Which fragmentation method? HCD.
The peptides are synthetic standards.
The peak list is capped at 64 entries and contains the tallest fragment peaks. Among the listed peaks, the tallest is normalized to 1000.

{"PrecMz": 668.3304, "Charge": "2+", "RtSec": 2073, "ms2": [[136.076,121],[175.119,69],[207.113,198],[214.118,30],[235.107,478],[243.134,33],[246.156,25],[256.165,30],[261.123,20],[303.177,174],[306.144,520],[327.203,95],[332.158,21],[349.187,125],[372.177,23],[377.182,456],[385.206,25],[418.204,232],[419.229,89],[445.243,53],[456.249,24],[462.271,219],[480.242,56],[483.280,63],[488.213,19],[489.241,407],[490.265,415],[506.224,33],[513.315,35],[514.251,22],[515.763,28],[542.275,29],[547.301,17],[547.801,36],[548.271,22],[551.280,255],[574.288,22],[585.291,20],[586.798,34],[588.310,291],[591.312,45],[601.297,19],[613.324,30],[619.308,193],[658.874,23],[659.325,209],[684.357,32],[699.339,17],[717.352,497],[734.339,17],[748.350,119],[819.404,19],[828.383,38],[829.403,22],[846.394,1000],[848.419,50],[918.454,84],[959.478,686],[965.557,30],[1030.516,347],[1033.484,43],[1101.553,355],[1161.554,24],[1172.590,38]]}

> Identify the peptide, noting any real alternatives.
YAAALEEVADGAR, 0.99

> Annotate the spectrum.
136.076 immonium Y
175.119 y1
207.113 a2
214.118 internal-AAA
235.107 b2
243.134 internal-LE
246.156 y2
256.165 internal-AAL
303.177 y3
306.144 b3
327.203 internal-AAAL
349.187 a4
372.177 internal-LEE
377.182 b4
385.206 internal-AALE
418.204 y4
462.271 a5
480.242 y9++
489.241 y5
490.265 b5
515.763 y10++
542.275 y11-H2O++
551.280 y11++
586.798 y12++
588.310 y6
591.312 a6
601.297 b6-H2O
619.308 b6
659.325 prec-H2O++
699.339 y7-H2O
717.352 y7
748.350 b7
828.383 y8-H2O
829.403 b8-H2O
846.394 y8
918.454 b9
959.478 y9
1030.516 y10
1033.484 b10
1101.553 y11
1172.590 y12

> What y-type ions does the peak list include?
y1, y2, y3, y4, y5, y6, y7, y8, y9, y10, y11 and y12.

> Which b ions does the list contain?
b2, b3, b4, b5, b6, b7, b9 and b10.

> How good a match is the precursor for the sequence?
A theoretical m/z of 668.3306 puts the error at -0.3 ppm.